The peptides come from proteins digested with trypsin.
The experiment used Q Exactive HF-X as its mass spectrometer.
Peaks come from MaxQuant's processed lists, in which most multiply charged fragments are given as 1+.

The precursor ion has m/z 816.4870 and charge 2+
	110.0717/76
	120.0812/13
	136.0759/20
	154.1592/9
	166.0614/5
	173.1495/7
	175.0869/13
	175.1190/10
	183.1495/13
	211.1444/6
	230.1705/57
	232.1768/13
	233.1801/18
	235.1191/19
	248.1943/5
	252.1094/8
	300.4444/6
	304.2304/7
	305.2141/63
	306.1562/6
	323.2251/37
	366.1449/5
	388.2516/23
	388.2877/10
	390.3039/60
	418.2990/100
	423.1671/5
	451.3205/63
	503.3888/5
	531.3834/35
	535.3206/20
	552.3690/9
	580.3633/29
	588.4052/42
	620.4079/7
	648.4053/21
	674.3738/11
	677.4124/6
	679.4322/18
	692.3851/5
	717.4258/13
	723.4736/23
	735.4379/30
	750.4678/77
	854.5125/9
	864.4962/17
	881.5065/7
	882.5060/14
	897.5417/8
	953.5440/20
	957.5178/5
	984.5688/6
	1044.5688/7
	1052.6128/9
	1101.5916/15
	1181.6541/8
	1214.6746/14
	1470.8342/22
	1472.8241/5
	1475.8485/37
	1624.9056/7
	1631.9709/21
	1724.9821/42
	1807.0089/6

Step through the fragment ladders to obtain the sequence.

The precursor m/z of 816.4870 at charge 2+ translates to a neutral mass of 1630.959 Da.

y series, read from the C-terminus, starting from water plus a proton (19.018):
y1 451.3205: +432.3027 = K(+304.21)
y2 580.3633: +129.0428 = E
y3 679.4322: +99.0689 = V
y? 881.5065: +202.0743 = possibly A + M, or C + V, or D + S (order not shown)
y? 1044.5688: +163.0623 = Y
y? 1101.5916: +57.0228 = G
y? 1214.6746: +113.0830 = L/I
Intact peptide (MH+) less the final y ion: 417.29 = L/I with the terminal +304.21

b ladder as read from the N-terminus, with a proton (1.007) as the base:
b1 418.2990: +417.2917 = L/I with the terminal +304.21
b2 531.3834: +113.0844 = L/I
b3 588.4052: +57.0218 = G
b? 953.5440: +365.1388 = a stretch that the mass alone does not identify
b? 1052.6128: +99.0688 = V
b? 1181.6541: +129.0413 = E
MH+ - H2O - last b ion: 432.30 = K(+304.21)

What the steps support is [TMTpro]-LLGY<202.0743>VEK[TMTpro]; they leave the rest open. Each L may be isoleucine.

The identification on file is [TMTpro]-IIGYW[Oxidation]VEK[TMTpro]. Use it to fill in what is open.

202.0743: W[Oxidation], 202.074 by calculation
Calculated mass 1630.958 Da; observed 1630.959 Da.

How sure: probable
Annotated peaks: immonium Y (136.0759); tag ion (305.2141); a1 (390.3039); b1 (418.2990); internal GYW[Oxidation] (423.1671); y1 (451.3205); a2 (503.3888); b2 (531.3834); y2 (580.3633); b3 (588.4052); y3 (679.4322); y4 (881.5065); b5 (953.5440); y5 (1044.5688); b6 (1052.6128); y6 (1101.5916); b7 (1181.6541); y7 (1214.6746); precursor (1631.9709)